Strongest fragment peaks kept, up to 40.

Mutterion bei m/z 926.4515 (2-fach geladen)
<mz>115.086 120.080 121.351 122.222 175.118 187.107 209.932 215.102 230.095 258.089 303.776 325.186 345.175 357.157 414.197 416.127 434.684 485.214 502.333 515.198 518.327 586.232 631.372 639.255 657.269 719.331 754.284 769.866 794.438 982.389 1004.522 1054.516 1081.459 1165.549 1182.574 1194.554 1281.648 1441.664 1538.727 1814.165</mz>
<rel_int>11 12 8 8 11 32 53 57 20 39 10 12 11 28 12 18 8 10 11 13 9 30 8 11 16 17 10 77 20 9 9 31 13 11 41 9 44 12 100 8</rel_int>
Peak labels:
175.12 → y1 +R
502.33 → y4 +TIL
631.37 → y5 +E
794.44 → y6 +Y
1054.52 → y8 +EM
1182.57 → y9 +Q
1281.65 → y10 +V
1441.66 → y11 +C(cam)
1538.73 → y12 +P
769.87 → y12^2
215.10 → b2 +DV
1165.55 → y9-NH3
187.11 → a2
230.10 → int(PC(cam)-CO)
258.09 → int(PC(cam))
357.16 → int(VPC(cam))
485.21 → int(PC(cam)VQ)
Candidate: DVVPC(cam)VQEMYETILR
Confidence: 99%
Modifications: carbamidomethylation on C5
Chemical formula: C80H130N20O26S2
Error: -1.2 ppm
Intensity explained: 63%
Bonds covered: 10 of 14
From protein: AP complex subunit beta (LOC116292641, A0A6P8HJ22)
Residues whose order the peaks leave open: D1-V2, E8-M9, T12-L14

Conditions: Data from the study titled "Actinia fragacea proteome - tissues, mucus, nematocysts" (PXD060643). Source species: Actinia fragacea. Experimental condition: extract: SDT buffer protein extract, trypsin digest. The peptides result from digestion with trypsin. Mass spectrometer: Q Exactive HF. Fragmentation method: HCD.